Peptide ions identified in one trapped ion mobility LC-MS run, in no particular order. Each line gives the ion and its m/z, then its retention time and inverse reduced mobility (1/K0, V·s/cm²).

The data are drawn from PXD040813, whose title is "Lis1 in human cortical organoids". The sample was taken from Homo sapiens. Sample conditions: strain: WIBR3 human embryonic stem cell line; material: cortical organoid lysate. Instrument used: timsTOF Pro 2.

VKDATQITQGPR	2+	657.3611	11.5	0.921
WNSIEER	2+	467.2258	16.2	0.788
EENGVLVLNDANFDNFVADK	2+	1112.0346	72.9	1.185
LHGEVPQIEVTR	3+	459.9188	33.1	0.712
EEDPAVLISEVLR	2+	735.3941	82.5	0.955
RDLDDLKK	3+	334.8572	6.1	0.645
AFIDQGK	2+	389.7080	12.8	0.695
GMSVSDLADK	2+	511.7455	29.9	0.794
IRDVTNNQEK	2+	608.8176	3.5	0.876
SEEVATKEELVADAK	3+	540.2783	24.7	0.787
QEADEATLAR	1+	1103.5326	12.9	1.404
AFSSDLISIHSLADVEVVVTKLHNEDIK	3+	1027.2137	87.6	1.183
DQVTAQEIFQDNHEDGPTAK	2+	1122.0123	41.6	1.204
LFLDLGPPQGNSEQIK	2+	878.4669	61.4	1.056
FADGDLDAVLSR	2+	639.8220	55.4	0.901
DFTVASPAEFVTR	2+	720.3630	61.8	0.932
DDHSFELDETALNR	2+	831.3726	45.8	0.991
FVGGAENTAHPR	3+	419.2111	9.1	0.700
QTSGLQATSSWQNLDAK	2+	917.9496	43.9	1.065
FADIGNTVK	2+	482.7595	26.9	0.783
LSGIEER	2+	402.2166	11.2	0.743
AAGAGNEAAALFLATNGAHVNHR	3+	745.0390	19.0	0.943
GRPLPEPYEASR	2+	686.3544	20.1	0.916
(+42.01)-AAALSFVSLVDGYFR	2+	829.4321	40.6	1.055
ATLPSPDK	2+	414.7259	13.5	0.721
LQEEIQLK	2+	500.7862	53.8	0.801
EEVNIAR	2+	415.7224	12.4	0.765
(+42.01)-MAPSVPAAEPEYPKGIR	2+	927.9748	52.6	1.125
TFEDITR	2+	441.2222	23.0	0.747
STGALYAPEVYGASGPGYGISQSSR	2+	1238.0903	55.4	1.207
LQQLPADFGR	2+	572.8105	39.6	0.844
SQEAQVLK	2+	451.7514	9.2	0.760
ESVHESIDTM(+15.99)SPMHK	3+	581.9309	17.4	0.807
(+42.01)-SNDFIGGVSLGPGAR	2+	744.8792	52.0	0.941
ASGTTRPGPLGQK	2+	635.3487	7.4	0.900
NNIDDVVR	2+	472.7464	21.0	0.788
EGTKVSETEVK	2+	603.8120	6.7	0.872
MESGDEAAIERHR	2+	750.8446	34.0	0.959
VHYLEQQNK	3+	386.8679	7.1	0.666
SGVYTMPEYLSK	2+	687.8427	47.8	0.924
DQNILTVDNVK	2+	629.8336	42.0	0.903
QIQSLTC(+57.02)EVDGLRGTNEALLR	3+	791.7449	57.7	0.972